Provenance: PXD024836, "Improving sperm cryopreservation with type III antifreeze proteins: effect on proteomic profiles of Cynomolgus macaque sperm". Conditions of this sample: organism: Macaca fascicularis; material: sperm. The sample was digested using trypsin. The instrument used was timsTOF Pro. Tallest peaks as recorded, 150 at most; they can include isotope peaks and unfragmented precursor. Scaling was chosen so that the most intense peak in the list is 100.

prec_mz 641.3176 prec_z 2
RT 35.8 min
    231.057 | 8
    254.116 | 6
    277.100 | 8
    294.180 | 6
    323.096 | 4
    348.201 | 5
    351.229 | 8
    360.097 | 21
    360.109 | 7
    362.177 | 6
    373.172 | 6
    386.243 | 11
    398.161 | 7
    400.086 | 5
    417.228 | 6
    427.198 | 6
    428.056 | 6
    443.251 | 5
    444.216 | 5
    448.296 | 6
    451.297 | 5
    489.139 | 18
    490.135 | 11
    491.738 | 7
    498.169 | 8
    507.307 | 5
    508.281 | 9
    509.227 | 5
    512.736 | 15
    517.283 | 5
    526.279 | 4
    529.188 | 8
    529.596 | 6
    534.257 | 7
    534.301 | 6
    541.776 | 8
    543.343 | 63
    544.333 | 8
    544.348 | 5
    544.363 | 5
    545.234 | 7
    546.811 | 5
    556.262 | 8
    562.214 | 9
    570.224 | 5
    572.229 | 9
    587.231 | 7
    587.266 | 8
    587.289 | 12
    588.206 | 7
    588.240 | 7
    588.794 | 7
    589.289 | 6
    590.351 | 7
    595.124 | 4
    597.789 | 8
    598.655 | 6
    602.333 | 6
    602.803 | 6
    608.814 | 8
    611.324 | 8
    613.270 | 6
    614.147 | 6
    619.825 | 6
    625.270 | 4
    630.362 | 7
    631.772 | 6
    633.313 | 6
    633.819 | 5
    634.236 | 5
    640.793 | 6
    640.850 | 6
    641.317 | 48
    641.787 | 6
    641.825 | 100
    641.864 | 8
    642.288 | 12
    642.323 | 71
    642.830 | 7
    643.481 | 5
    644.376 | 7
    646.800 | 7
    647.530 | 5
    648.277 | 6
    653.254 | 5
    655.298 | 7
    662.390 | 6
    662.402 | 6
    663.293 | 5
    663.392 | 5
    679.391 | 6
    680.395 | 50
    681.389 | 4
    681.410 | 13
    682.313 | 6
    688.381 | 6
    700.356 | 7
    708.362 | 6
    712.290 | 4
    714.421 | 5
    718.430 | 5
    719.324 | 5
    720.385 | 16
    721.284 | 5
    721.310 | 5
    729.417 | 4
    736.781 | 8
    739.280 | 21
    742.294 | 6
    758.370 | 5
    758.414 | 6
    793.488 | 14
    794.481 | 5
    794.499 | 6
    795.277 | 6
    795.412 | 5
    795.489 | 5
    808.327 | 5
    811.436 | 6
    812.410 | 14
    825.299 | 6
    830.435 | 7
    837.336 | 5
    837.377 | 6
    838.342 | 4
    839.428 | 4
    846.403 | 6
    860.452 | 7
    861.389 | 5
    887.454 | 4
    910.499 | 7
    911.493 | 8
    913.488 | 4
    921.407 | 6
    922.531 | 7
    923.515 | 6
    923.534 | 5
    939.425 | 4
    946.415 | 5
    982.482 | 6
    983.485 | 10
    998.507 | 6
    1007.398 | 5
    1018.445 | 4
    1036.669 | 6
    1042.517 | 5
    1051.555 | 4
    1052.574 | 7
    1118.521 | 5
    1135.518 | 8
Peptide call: DDEEIHPLSVK
Estimated confidence: firm, 98%
PTMs: none
Elemental formula: C55H88N14O21
Calculated monoisotopic mass: 1280.6248 Da
Precursor mass error: -3.3 ppm
Matched intensity: 22%
Cleavages seen: 6 of 10
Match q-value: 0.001
Measured neutral mass: 1280.621 Da
Cleavage: one end was not made by the enzyme
Residues whose order the peaks leave open: P7-V10
Identified fragments: b2 (231.057), b3 (360.109), b4 (489.139), y9-H2O++ (517.283), y9++ (526.279), y5 (543.343), y5 isotope (544.348), p++ (641.317), y6-H2O (662.402), y6 (680.395), b6-H2O (721.284), b6 (739.280), y7 (793.488), y8 (922.531), y8 isotope (923.534), b9-H2O (1018.445), y9 (1051.555), b10 (1135.518)